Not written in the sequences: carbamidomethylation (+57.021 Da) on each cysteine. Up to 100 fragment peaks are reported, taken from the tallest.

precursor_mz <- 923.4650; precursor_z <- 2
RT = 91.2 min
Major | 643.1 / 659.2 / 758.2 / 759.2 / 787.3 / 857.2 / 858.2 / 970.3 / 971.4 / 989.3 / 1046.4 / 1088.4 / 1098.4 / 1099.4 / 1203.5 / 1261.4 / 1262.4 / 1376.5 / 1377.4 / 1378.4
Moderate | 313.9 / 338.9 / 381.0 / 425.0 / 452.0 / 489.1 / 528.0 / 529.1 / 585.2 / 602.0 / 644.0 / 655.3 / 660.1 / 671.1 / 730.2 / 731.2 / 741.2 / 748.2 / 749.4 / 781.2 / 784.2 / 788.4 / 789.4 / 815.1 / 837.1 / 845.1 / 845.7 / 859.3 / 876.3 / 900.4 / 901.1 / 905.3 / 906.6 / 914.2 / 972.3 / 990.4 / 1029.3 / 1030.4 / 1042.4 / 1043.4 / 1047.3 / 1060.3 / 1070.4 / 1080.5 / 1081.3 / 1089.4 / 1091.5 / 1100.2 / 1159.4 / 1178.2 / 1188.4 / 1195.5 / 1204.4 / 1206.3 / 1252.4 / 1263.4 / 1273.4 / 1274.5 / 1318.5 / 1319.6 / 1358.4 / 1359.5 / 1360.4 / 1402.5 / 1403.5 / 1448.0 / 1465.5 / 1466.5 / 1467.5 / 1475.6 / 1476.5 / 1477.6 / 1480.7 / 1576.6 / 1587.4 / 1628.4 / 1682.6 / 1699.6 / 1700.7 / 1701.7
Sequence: VGLTVDYQIVDN[Deamidated]FYAK [secure]
PTMs: deamidation on N12 | Theoretical neutral mass: 1844.9196 Da | Precursor mass error: -2.3 ppm | Intensity explained: 54% | Backbone bonds with an ion: 11 of 15 | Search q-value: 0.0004 | Precursor neutral mass: 1844.915 Da | Order taken from the database: V1-L3, Y14-K16
Annotation: y(3) 381.0, y(4) 528.0, b(6) 585.2, y(5) 643.1, y(5) iso1 644.0, b(7)-H2O 730.2, b(7) 748.2, y(6) 758.2, y(6) iso1 759.2, y(7) 857.2, y(7) iso1 858.2, b(8) 876.3, p-H2O^2 914.2, y(8) 970.3, b(9)-H2O 971.4, b(9) 989.3, b(10)-H2O 1070.4, b(10) 1088.4, b(10) iso1 1089.4, y(9) 1098.4, b(11) 1203.5, b(11) iso1 1204.4, y(10) 1261.4, y(10) iso1 1262.4, b(12) 1318.5, b(12) iso1 1319.6, y(11)-H2O 1358.4, y(11) 1376.5, y(11) iso1 1377.4, b(13) 1465.5, b(13) iso1 1466.5, y(12) 1475.6, y(12) iso1 1476.5, y(13) 1576.6, b(15)-NH3 1682.6

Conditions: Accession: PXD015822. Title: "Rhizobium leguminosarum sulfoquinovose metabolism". The specimen is from Rhizobium cf. leguminosarum. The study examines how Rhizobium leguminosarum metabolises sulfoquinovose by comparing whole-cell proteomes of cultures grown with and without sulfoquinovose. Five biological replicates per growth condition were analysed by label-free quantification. Proteins were cut into peptides with trypsin. The mass spectrometer used was LTQ Orbitrap Elite, with CID as the fragmentation method. MS2 resolution: low (0.5 m/z tolerance).